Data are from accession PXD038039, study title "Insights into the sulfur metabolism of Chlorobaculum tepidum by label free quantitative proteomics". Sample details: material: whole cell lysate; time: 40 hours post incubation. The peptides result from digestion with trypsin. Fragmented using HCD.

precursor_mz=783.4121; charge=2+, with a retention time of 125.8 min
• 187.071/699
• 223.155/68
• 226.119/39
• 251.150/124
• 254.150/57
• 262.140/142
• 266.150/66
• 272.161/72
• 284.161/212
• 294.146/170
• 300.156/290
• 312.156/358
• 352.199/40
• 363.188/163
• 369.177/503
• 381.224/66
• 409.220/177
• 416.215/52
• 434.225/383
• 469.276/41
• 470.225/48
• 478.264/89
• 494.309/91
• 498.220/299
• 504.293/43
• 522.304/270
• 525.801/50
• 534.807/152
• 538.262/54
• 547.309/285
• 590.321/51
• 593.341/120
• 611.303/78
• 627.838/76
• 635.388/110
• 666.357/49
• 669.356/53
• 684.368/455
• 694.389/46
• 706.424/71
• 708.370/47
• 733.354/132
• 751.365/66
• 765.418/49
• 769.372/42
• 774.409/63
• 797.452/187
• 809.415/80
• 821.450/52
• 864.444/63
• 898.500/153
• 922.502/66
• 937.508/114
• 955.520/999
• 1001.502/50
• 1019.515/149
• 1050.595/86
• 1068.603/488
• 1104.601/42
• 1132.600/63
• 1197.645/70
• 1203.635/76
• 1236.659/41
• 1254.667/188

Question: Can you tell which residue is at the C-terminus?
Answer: Lysine, K.

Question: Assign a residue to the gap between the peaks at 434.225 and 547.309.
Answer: The residue mass of leucine or isoleucine (L/I) is 113.084, which matches the gap of 113.084.

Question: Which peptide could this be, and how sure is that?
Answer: [-17.0265]-QSIGELGTIHIATDK
Reliability: very strong

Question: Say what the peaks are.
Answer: int GE 187.071, int IH-28 223.155, int IH 251.150, int LGT-18 254.150, y2 262.140, int LGT 272.161, a3 284.161, b3-18 294.146, int IGE 300.156, b3 312.156, int TIH 352.199, y3 363.188, b4 369.177, int GTIH 409.220, y4-18 416.215, y4 434.225, a5 470.225, y9^2 478.264, b5 498.220, y10-18^2 525.801, y10^2 534.807, y5 547.309, y11-18^2 590.321, b6 611.303, y12^2 627.838, y6-18 666.357, y6 684.368, b8-18 751.365, b8 769.372, p-18^2 774.409, y7 797.452, b9-18 864.444, y8 898.500, y9-18 937.508, y9 955.520, b10-18 1001.502, b10 1019.515, y10-18 1050.595, y10 1068.603, a11 1104.601, b11 1132.600, y11 1197.645, b12 1203.635, y12-18 1236.659, y12 1254.667

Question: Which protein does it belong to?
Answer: Beta sliding clamp (dnaN, Q8KGG7), residues 93 to 107.